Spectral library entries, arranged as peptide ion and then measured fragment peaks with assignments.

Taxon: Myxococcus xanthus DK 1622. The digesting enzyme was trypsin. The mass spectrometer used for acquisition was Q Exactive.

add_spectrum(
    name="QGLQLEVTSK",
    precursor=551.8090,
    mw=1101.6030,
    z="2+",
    mz=[86.097,120.081,598.367,542.803,129.102,147.113,101.071,84.045,335.192,299.687,712.349,234.145,175.119,676.389,84.081,299.171,282.145,563.304,254.150,102.055,501.314,169.061,434.262,177.102,787.422,410.202,110.072,130.086,251.150,478.253,186.087,345.155,143.118,804.447,197.128,625.318,168.077,242.150,651.345,377.203,187.144,158.093,393.722,171.113,201.123,141.066,750.416,924.364,136.075,258.144,545.298,226.119,383.185,153.066,833.453,325.188,246.155,155.082,409.219,917.547,115.087,534.291,235.108,207.113],
    intensity=[100,54,44,28,27,23,22,22,22,18,17,17,17,15,14,14,13,13,13,12,12,12,12,11,11,11,10,10,10,9,9,8,8,8,7,7,7,7,7,6,6,6,6,5,5,5,5,5,4,4,4,4,4,4,4,4,4,4,4,4,4,3,3,3],
    annotation=["immonium L/I","","","prec-H2O++","y1-H2O","y1","a1","immonium E-H2O","y3","","","y2","","y6","immonium K-NH3","b3","b3-NH3","y5","","immonium E","","b2-NH3","y4","","y7-NH3","b4-NH3","","y1-NH3","","","b2","","internal GL-CO","y7","","","b2-H2O","internal LQ","b6-H2O","","","a2","y7-H2O++","internal GL","internal VT","","b7-H2O","","","","y5-H2O","","","","","","","","b4-H2O","","","","",""]
)
Posterior probability: 99%

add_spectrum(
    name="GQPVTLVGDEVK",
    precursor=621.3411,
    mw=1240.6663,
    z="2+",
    mz=[169.134,860.472,186.087,1056.593,169.061,197.128,547.273,528.800,646.341,129.066,298.176,759.424,152.034,959.541,519.795,246.181,147.113,411.260,141.066,86.097,129.102,510.328,280.165,393.249,215.139,158.093,811.419,375.225,283.140,130.086,401.166,312.191,682.372,357.212,302.099,490.253,201.124,254.150,383.266,910.489,124.040,872.476,175.119,383.226,597.289,199.108,171.113,793.409,465.777,500.234,615.302,337.188,482.334,314.208,714.366,1038.579,382.210,696.352,270.180,365.254,842.458,136.076,110.071,365.182],
    intensity=[100,98,76,70,63,57,37,30,29,27,23,22,18,17,15,14,14,14,14,10,9,9,9,8,7,7,6,6,6,6,6,5,5,5,4,4,4,4,4,4,3,3,3,3,3,3,3,3,3,3,3,3,3,3,3,3,3,2,2,2,2,2,2,2],
    annotation=["internal PV-CO","y8","b2","y10","b2-NH3","internal PV","y5","y10++","y6","","internal PVT","y7","","y9","y10-H2O++","y2","y1","internal PVTL","","immonium L/I","y1-H2O","internal PVTLV","internal PVT-H2O","","internal TL","a2","","y3","b3","y1-NH3","internal VGDE","","","y3-H2O","internal GDE","y4","internal VT","","","","","","","","","","","","","","","","","internal VTL","","y10-H2O","b4","","internal LVG","","y8-H2O","","","b4-NH3"]
)
Posterior probability: 99%

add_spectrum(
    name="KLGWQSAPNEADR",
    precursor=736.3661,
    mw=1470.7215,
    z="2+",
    mz=[129.102,845.445,859.389,175.119,1230.551,987.437,618.319,340.149,701.321,229.118,159.092,772.354,717.385,312.154,1003.515,970.415,403.229,1173.512,110.072,332.192,538.211,916.475,242.186,1344.620,727.852,502.309,771.421,175.132,218.149,224.177,185.129,147.113],
    intensity=[100,67,61,55,55,44,43,39,37,26,24,24,22,20,13,13,12,11,11,11,10,10,10,10,8,8,7,7,7,7,7,6],
    annotation=["","","y8","y1","y11","y9","","","y6","","immonium W","y7","","","","y9-NH3","","y10","","","","","b2","","prec-NH3++","","b7","","","b2-H2O","",""]
)
Posterior probability: 99%